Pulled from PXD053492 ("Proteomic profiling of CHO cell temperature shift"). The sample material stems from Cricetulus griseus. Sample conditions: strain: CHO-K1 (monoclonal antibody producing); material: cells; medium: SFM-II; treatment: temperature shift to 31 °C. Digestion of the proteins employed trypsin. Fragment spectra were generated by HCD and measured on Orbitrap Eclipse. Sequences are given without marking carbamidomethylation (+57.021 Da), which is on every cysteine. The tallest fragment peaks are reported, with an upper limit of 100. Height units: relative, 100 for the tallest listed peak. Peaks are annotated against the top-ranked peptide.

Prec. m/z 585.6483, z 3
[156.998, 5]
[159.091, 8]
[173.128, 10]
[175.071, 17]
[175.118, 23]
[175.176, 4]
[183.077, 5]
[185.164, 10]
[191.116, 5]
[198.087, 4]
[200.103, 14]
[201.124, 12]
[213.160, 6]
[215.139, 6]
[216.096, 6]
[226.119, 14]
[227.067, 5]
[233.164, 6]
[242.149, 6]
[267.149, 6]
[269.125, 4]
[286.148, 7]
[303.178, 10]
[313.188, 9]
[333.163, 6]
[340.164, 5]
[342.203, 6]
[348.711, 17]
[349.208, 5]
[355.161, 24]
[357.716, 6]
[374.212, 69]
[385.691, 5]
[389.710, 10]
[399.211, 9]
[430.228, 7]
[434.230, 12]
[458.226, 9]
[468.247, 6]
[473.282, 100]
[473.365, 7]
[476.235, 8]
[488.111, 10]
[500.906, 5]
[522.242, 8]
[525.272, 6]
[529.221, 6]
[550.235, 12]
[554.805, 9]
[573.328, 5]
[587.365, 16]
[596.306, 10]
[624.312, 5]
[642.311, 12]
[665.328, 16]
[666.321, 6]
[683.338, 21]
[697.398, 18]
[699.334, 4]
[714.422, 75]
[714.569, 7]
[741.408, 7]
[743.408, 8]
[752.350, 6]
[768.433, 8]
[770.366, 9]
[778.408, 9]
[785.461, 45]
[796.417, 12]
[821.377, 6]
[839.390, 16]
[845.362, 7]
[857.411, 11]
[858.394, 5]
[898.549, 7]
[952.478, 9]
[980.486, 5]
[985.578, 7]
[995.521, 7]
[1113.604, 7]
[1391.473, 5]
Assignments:
175.118 y1
303.178 y2
374.212 y3
473.282 y4
714.422 y6
357.716 y6 2+
785.461 y7
898.549 y8
985.578 y9
175.071 b2
529.221 b5
642.311 b6
699.334 b7
770.366 b8
857.411 b9
286.148 y2-NH3
697.398 y6-NH3
349.208 y6-NH3 2+
768.433 y7-NH3
752.350 b8-H2O
839.390 b9-H2O
952.478 b10-H2O
173.128 int(SL-CO)
185.164 int(LV-CO)
198.087 int(GAS-H2O)
200.103 int(AQ)
201.124 int(SL)
213.160 int(LV)
216.096 int(GAS)
226.119 int(PQ)
242.149 int(QL)
313.188 int(LAQ)
355.161 int(PQE)
468.247 int(PQEL)
596.306 int(PQELGA)
Assignment: SSPQELGASLAQLVAQR, very strong
Formula: C74H127N23O26
Calculated monoisotopic mass: 1753.9323 Da
Precursor error: -5.2 ppm
Bond coverage: 12 of 16
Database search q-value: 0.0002
Taxon: Cricetulus griseus
Specificity: one end was not made by the enzyme
Residues the ladder does not order: P3-E5, Q12-L13